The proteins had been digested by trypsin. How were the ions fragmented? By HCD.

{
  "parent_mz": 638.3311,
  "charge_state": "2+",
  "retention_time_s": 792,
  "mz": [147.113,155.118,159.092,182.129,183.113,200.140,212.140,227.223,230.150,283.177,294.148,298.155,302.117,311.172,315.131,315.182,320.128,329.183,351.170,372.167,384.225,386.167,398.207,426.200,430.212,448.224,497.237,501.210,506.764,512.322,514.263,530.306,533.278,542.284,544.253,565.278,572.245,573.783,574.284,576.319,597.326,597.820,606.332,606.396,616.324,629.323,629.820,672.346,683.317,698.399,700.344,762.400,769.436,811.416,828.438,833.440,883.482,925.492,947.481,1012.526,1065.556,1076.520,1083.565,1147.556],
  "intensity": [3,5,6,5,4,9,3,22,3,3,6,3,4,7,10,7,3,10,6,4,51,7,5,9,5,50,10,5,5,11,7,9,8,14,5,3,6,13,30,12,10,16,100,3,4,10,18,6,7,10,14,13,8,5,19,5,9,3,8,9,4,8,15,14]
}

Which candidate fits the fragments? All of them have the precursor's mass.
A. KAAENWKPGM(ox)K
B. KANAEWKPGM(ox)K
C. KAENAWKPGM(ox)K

Option C, KAENAWKPGM(ox)K. Counting the matched b and y ions gives 15 for A, 15 for B and 18 for C.

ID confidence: 99%
Assignments:
147.113  y1+
159.092  imm. W
182.129  b2-H2O+
183.113  b2-NH3+
200.140  b2+
230.150  y2-CH4SO+
283.177  int KPG
294.148  y2+
302.117  int PGM(ox)
311.172  b3-H2O+
315.131  int AEN
315.182  int WK
329.183  b3+
351.170  y3+
372.167  int NAW
384.225  y4-CH4SO+
386.167  int AENA
426.200  b4-NH3+
430.212  y4-H2O+
448.224  y4+
497.237  b5-NH3+
501.210  int ENAW
512.322  y5-CH4SO+
514.263  b5+
542.284  y10-CH4SO++
565.278  b10++
574.284  y10++
576.319  y5+
606.332  p-CH4SO++
629.323  p-H2O++
629.820  p-NH3++
672.346  a6+
683.317  b6-NH3+
698.399  y6-CH4SO+
700.344  b6+
762.400  y6+
769.436  y7-CH4SO+
811.416  b7-NH3+
828.438  b7+
833.440  y7+
883.482  y8-CH4SO+
925.492  b8+
947.481  y8+
1012.526  y9-CH4SO+
1065.556  b10-CH4SO+
1076.520  y9+
1083.565  y10-CH4SO+
1147.556  y10+